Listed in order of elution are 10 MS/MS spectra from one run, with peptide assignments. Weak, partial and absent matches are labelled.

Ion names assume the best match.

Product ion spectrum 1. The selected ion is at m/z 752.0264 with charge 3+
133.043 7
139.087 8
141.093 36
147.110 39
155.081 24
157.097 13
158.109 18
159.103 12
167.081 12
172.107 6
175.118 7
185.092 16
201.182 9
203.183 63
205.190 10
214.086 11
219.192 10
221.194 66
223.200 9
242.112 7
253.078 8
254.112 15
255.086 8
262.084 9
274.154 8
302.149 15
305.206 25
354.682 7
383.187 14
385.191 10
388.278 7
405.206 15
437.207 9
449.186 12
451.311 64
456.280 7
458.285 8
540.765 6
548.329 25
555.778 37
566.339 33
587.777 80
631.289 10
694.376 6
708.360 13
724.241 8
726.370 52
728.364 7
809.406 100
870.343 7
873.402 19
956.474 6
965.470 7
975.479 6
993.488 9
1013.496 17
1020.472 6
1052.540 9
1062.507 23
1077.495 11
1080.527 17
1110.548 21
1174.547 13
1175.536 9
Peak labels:
133.043 imm. C(cam)
155.081 int(PG)
157.097 int(PS-CO)
167.081 int(PS-H2O)
185.092 int(PS)
242.112 int(SPG)
262.084 b2
302.149 int(PGF)
354.682 y3-H2O 2+
405.206 b4 2+
437.207 y4 2+
451.311 y1
540.765 b7 2+
548.329 y2-H2O
555.778 y7-CH4SO 2+
566.339 y2
587.777 y7 2+
631.289 y8 2+
694.376 b3
708.360 y3-H2O
724.241 int(PGFM(ox)C(cam)D)
726.370 y3
809.406 b4
873.402 y4
956.474 y5-CH4SO
975.479 b6-H2O
993.488 b6
1013.496 y6-CH4SO
1020.472 y5
1062.507 b7-H2O
1077.495 y6
1080.527 b7
1110.548 y7-CH4SO
1174.547 y7
Top candidate: TC(cam)K(itraq8)DPSSPGFM(ox)C(cam)DK(itraq8)
Conf.: 99%
Could also be: none

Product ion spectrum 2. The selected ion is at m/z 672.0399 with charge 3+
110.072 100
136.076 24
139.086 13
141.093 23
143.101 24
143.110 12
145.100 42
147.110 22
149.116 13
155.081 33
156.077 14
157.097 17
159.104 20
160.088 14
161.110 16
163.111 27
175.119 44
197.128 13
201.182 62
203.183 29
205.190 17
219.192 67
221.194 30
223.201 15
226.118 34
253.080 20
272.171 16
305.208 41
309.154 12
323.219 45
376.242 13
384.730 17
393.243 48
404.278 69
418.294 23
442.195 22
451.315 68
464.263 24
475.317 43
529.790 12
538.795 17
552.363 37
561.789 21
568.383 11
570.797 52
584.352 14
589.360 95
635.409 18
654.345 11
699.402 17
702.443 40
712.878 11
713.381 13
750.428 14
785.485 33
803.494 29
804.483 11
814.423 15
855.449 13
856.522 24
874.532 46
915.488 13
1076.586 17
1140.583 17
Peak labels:
226.118 int(APG)
404.278 b1
442.195 int(PGATD)
451.315 y1
475.317 b2
538.795 y8-CH4SO 2+
552.363 y2
561.789 y8-H2O 2+
570.797 y8 2+
589.360 b3
699.402 y3
702.443 b4
713.381 y11 2+
750.428 y4-CH4SO
785.485 b5-H2O
803.494 b5
814.423 y4
856.522 b6-H2O
874.532 b6
915.488 y5
1076.586 y8-CH4SO
1140.583 y8
Top candidate: (itraq8)-VANITAPGATDM(ox)TK(itraq8)
Conf.: 99%
Could also be: none

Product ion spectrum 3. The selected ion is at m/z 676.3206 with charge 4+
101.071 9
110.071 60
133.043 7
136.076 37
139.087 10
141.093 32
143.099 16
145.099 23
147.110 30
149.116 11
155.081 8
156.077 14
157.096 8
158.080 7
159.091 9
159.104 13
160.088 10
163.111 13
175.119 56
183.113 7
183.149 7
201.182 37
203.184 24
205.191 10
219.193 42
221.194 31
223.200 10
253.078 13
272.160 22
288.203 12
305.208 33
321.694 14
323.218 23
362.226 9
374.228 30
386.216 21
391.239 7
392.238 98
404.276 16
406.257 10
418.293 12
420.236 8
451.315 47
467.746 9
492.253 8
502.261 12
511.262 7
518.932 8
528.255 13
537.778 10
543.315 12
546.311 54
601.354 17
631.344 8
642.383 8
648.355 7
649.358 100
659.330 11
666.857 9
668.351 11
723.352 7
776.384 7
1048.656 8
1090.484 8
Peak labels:
101.071 imm. Q
110.071 imm. H
136.076 imm. Y
159.091 imm. W
175.119 y1
272.160 b2 2+
305.208 intact tag
321.694 b3 2+
386.216 b4 2+
406.257 b1
467.746 b5 2+
492.253 y3
502.261 b6-H2O 2+
511.262 b6 2+
537.778 b7-H2O 2+
543.315 b2
642.383 b3
776.384 y5
Top candidate: (itraq8)-THVEYSANQGSFADDFHVW(diox)R
Conf.: 40%
Could also be: none

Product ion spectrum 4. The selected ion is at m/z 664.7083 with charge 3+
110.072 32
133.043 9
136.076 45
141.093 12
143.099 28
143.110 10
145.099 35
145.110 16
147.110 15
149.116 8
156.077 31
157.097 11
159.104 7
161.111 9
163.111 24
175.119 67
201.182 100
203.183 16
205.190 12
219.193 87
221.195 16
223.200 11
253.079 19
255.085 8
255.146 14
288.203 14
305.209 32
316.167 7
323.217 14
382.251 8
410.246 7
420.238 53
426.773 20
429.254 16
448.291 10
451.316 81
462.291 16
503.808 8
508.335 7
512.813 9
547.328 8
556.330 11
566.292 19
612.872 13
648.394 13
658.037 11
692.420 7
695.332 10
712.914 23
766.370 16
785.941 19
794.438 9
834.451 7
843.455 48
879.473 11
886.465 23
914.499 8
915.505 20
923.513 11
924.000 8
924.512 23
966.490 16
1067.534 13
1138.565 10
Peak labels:
136.076 imm. Y
175.119 y1
420.238 b1
426.773 b2 2+
462.291 b3 2+
503.808 b4-H2O 2+
512.813 b4 2+
547.328 b5-H2O 2+
556.330 b5 2+
566.292 y4
612.872 b6 2+
648.394 b7 2+
658.037 p-H2O 3+
692.420 int(K(itraq8)ATS)
695.332 y5
712.914 b8 2+
766.370 y6
785.941 y11 2+
794.438 b9 2+
966.490 y8
1067.534 y9
1138.565 y10
Top candidate: (itraq8)-DK(itraq8)ATSLAEYVER picked at isotope +2
Conf.: 99%
Could also be: none

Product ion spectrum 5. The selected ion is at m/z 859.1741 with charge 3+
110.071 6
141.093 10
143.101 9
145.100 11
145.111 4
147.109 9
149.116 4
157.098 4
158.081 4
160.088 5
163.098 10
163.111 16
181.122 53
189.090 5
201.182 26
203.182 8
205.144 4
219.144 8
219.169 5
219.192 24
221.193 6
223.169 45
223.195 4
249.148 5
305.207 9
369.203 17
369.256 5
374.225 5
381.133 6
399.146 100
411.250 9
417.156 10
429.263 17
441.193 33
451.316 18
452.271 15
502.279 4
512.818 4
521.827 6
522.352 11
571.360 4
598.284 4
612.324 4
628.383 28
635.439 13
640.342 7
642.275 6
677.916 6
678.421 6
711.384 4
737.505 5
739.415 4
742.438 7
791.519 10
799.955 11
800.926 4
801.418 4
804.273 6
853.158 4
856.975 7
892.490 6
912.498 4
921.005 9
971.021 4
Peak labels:
369.256 b1 2+
451.316 y1
512.818 b4-H2O 2+
521.827 b4 2+
522.352 y2
571.360 b5 2+
628.383 b6 2+
635.439 y3
677.916 b7 2+
678.421 b7 2+ M+1
737.505 b1
742.438 b8 2+
791.519 y5
799.955 b9 2+
853.158 p-NH3 3+
856.975 b10 2+
892.490 b11 2+
912.498 b12-NH3 2+
921.005 b12 2+
Top candidate: (itraq8)-K(itraq8)GFTVNVEDNAGVLAK(itraq8) picked at isotope +1
Conf.: 99%
Could also be: none

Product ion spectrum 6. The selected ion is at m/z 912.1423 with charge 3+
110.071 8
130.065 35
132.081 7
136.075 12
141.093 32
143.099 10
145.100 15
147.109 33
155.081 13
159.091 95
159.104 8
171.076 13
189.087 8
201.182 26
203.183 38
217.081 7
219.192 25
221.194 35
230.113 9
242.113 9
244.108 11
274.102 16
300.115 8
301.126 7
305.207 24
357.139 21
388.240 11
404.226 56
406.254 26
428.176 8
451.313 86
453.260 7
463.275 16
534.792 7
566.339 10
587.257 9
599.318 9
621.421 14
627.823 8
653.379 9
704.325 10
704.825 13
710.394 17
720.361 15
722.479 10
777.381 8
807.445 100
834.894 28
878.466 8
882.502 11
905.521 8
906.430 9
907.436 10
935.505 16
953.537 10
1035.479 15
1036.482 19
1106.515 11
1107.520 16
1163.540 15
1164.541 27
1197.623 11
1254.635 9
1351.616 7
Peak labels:
136.075 imm. Y
242.113 int(GPS)
357.139 int(GPSD)
451.313 y1
453.260 b5 2+
534.792 b6 2+
599.318 b7 2+
621.421 y3
627.823 b8 2+
722.479 y4
777.381 b11 2+
834.894 b12 2+
882.502 y5
905.521 b5
906.430 y14-H2O 2+
953.537 y6
1197.623 b7
1254.635 b8
Top candidate: (itraq8)-RAEMLYEGPSDDLAC(cam)TGIK(itraq8)
Conf.: 99%
Could also be: none

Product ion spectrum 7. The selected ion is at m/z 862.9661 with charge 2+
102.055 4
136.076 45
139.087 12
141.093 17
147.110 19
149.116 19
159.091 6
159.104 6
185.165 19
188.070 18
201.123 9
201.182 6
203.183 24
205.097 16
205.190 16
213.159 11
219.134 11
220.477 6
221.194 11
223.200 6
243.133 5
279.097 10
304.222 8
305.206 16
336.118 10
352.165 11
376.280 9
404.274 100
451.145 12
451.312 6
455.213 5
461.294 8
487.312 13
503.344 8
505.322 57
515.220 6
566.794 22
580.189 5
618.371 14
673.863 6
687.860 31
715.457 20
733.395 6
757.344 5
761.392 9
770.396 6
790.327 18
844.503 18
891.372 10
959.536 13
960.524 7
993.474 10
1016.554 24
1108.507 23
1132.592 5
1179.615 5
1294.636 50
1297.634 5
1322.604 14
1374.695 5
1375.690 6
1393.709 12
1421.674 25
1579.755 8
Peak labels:
102.055 y1-H2O
136.076 imm. Y
185.165 int(VI-CO)
201.123 y2-H2O
213.159 int(VI)
219.134 y2
243.133 int(IE)
279.097 int(YD)
336.118 int(DGY)
376.280 a1
404.274 b1
451.145 int(DGYD)
455.213 int(PIED)
487.312 b2-H2O
505.322 b2
715.457 b4
844.503 b5
959.536 b6
1016.554 b7
1179.615 b8
1294.636 b9
1375.690 b10-H2O
1393.709 b10
Top candidate: (itraq8)-VTPIEDGYDVIVT
Conf.: 99%
Could also be: none

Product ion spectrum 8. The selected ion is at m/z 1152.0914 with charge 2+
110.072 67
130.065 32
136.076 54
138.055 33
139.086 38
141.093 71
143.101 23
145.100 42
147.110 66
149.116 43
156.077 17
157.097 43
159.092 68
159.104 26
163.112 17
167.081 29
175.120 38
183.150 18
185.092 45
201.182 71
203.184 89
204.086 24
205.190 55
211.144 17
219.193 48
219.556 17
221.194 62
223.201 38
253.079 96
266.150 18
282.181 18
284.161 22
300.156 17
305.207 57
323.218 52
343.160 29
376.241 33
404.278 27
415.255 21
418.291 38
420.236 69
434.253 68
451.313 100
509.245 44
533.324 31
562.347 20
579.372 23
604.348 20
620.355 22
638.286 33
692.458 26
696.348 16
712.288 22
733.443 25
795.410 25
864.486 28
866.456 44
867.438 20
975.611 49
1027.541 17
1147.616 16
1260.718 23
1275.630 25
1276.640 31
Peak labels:
136.076 imm. Y
175.120 y1
434.253 b1
509.245 y4
533.324 b2
620.355 b3
638.286 y5
733.443 b4
864.486 b5
1027.541 b6
1275.630 y11
1276.640 y11 M+1
Top candidate: (itraq8)-EVSLMYPNIVVDEYGNR picked at isotope +1
Conf.: 99%
Could also be: none

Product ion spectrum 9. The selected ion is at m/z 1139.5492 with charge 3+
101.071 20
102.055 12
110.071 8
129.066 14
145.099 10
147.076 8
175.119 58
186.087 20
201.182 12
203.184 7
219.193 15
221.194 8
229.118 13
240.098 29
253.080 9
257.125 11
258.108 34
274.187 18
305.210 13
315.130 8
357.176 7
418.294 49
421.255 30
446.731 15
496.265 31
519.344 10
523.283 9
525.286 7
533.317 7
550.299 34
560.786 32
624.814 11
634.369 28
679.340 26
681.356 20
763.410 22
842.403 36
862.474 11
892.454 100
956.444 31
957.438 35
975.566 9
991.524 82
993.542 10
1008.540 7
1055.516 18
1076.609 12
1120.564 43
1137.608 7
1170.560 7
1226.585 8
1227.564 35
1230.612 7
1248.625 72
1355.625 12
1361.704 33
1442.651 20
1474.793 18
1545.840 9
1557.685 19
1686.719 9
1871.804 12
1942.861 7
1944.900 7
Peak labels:
101.071 imm. Q
102.055 imm. E
129.066 int(AG)
175.119 y1
186.087 int(GQ)
229.118 int(EV)
240.098 int(EQ-H2O)
257.125 int(AGQ)
258.108 int(EQ)
274.187 y2
305.210 intact tag
315.130 int(GQE)
357.176 int(VEQ)
418.294 b1
421.255 y3
519.344 b2
550.299 y4
634.369 b3
679.340 y5
763.410 b4
842.403 y6
892.454 b5
956.444 y7
991.524 b6
1055.516 y8
1120.564 b7
1227.564 y10
1230.612 b8-H2O
1248.625 b8
1355.625 y11
1361.704 b9
1442.651 y12
1474.793 b10
1545.840 b11
1557.685 y13
1686.719 y14
1871.804 y16
Top candidate: (itraq8)-LTDEEVEQLLAGQEDSQGN(deam)VNYEEFVR
Conf.: 90%
Could also be: none

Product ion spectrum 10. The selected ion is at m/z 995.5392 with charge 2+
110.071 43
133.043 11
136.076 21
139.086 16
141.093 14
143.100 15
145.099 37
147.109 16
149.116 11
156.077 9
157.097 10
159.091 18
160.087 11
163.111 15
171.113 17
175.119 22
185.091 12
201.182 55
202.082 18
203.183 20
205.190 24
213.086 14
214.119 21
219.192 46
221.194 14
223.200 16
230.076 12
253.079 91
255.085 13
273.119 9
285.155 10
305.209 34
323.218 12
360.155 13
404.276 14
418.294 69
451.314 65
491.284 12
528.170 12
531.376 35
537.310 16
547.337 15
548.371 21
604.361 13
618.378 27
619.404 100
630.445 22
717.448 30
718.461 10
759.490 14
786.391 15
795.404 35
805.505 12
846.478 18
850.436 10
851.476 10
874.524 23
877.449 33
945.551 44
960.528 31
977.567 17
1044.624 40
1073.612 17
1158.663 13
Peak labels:
305.209 intact tag
418.294 b1
531.376 b2
630.445 b3
759.490 b4
874.524 b5
945.551 b6
1044.624 b7
1158.663 b8
Top candidate: (itraq8)-LIVEDAVNDDNSVVAL
Conf.: 99%
Could also be: none

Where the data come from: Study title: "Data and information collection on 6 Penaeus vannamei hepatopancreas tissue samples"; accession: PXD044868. The origin of the sample is Penaeus vannamei. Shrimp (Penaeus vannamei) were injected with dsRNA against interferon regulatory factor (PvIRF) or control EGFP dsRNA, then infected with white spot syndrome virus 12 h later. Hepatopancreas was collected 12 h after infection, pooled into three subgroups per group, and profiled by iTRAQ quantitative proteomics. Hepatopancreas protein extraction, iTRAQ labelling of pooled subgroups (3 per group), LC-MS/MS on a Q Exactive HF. Conditions of this sample: material: hepatopancreas; treatment: white spot syndrome virus infection; time: 12 h post infection. The enzyme used for digestion was trypsin. Note that the instrument was Q Exactive HF.